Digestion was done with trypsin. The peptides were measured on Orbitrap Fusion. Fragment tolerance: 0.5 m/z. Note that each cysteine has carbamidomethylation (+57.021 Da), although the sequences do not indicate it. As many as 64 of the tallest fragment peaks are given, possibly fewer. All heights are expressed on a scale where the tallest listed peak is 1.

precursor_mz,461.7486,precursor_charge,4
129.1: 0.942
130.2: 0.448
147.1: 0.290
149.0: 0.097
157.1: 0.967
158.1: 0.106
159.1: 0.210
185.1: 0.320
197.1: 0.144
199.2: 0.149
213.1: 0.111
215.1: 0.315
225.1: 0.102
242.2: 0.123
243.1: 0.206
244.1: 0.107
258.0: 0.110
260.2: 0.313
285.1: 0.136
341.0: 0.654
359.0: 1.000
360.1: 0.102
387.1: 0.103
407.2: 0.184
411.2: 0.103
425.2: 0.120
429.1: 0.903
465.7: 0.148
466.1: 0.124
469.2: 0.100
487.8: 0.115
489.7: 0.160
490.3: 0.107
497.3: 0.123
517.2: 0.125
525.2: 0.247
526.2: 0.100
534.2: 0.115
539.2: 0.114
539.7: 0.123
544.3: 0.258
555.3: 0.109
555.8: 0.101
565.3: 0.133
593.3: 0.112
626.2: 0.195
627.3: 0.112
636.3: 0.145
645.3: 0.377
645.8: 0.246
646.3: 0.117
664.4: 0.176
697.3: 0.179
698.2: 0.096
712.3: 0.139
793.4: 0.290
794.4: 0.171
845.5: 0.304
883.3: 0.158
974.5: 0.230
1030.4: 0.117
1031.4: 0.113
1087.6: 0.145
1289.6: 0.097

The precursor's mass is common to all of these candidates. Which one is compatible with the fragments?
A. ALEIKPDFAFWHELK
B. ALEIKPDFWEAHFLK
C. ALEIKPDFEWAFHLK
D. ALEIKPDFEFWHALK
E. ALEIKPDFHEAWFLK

Answer: E, ALEIKPDFHEAWFLK. Matched b and y ions: 13 for A, 13 for B, 13 for C, 12 for D and 16 for E.

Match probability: 99%
Peaks accounted for: a2 = 157.1, y1-H2O = 129.1, y10++ = 645.3, b2 = 185.1, y2 = 260.2, y6 = 793.4, y1 = 147.1, immonium W = 159.1, y2-NH3 = 243.1, b11++ = 626.2, y3 = 407.2, y5 = 664.4, y6 isotope = 794.4, y7++ = 465.7, y2-H2O = 242.2, y8++ = 539.2, y4 = 593.3, b5 = 555.3, y10 = 1289.6